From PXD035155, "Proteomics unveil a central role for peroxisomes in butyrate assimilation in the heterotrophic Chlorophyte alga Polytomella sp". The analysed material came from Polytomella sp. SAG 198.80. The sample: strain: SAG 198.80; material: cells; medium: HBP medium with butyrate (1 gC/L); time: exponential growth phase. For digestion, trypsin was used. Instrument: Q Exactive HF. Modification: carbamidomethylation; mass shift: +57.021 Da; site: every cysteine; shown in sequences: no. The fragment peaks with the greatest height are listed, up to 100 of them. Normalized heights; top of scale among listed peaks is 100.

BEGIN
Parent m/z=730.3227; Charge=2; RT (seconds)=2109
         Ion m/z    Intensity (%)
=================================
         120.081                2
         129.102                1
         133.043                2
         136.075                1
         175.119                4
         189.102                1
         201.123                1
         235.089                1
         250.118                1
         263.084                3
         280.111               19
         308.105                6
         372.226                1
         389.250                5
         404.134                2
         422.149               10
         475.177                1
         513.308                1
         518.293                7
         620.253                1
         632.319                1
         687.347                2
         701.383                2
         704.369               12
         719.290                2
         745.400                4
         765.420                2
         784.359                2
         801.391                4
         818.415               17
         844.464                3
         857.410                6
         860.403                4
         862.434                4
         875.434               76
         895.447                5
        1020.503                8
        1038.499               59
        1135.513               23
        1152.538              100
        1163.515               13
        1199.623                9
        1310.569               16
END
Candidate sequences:
* CFNYGNWETLR | almost certain
Modified residues: only the fixed ones
Chemical formula: C65H90N18O19S
Monoisotopic mass: 1458.6350 Da
Precursor mass error: -2.9 ppm
Explained intensity: 79%
Bonds covered: 8 of 10
Protein match: 1,4-alpha-glucan branching enzyme (PPAR00522_LOCUS14959, A0A7S0YKA0)
Location: 495-505
Fragment annotation:
- 120.081: F immonium
- 133.043: a1
- 136.075: Y immonium
- 175.119: y1
- 280.111: a2
- 308.105: b2
- 372.226: y3-NH3
- 389.250: y3
- 404.134: b3-H2O
- 422.149: b3
- 518.293: y4
- 687.347: y5-NH3
- 704.369: y5
- 801.391: y6-NH3
- 818.415: y6
- 875.434: y7
- 1038.499: y8
- 1135.513: y9-NH3
- 1152.538: y9